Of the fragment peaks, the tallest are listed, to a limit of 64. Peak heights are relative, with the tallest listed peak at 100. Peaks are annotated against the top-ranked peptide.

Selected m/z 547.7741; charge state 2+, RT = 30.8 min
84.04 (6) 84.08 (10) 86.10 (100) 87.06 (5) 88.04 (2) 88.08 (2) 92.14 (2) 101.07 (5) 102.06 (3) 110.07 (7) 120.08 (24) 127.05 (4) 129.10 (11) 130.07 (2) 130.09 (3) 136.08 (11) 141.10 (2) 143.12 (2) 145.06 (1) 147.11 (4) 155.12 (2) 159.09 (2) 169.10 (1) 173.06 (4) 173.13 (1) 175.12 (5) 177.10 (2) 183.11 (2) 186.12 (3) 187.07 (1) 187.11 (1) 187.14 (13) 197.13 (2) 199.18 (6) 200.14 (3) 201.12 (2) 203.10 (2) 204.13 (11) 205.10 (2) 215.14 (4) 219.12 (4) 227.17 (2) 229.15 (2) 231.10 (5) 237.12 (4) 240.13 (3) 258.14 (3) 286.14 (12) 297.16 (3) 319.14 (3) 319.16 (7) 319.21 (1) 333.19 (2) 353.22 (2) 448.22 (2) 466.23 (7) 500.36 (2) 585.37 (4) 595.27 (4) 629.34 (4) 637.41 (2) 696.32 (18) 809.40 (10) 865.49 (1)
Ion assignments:
y1 +K	147.11
y2 +G	204.13
y3 +D	319.16
y4 +F	466.23
y5 +E	595.27
y6 +T	696.32
y7 +I	809.40
b2 +GD	173.06
b3 +I	286.14
y1-H2O	129.10
y1-NH3	130.09
y2-H2O	186.12
y2-NH3	187.11
y4-H2O	448.22
a2	145.06
a3	258.14
int(IT-CO)	187.14
int(IT-H2O)	197.13
int(II-CO)	199.18
int(TE-CO)	203.10
int(IT)	215.14
int(II)	227.17
int(TE)	231.10
imm. E-H2O	84.04
imm. K-NH3	84.08
imm. L/I	86.10
imm. D	88.04
imm. E	102.06
imm. F	120.08
Top candidate: GDIITEFDGK [0.99]
Calculated monoisotopic mass: 1093.5292 Da | Error: +4.1 ppm | Bond coverage: 8 of 9 | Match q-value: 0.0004 | From protein: Serine protease Do-like HtrA (htrA_1, C7G770) | Protein positions: 457-466

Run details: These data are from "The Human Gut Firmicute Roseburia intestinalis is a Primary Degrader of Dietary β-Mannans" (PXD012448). Origin (species): Roseburia intestinalis L1-82. Digestion enzyme: trypsin. The measurements used Q Exactive as the mass spectrometer and HCD for fragmentation.